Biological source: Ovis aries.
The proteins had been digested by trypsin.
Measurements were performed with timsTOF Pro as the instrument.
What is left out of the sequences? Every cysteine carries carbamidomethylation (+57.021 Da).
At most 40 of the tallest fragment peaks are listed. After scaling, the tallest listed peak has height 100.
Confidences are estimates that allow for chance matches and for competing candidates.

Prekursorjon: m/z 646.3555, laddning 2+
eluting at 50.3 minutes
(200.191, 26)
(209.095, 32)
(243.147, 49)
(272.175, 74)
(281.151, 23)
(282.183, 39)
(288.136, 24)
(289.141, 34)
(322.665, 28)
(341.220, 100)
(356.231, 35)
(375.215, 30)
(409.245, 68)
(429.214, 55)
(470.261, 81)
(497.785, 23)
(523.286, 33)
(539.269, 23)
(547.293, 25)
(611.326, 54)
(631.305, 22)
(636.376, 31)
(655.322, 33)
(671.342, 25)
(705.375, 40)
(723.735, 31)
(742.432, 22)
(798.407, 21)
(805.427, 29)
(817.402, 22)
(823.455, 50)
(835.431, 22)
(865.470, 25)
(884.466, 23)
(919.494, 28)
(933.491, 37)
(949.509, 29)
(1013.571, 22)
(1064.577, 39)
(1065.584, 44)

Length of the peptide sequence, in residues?
Residue count: 10.

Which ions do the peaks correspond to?
* 281.151 = y2
* 341.220 = b3
* 356.231 = int. LNK
* 409.245 = y3
* 429.214 = int. LEW
* 470.261 = b4
* 523.286 = y4
* 636.376 = y5
* 805.427 = y6-NH3
* 865.470 = b7-H2O
* 933.491 = y7-H2O
* 1064.577 = y8
* 1065.584 = y8 M+1

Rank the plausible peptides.
NLLEWLNKYV (99%)

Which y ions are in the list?
y2, y3, y4, y5 and y8.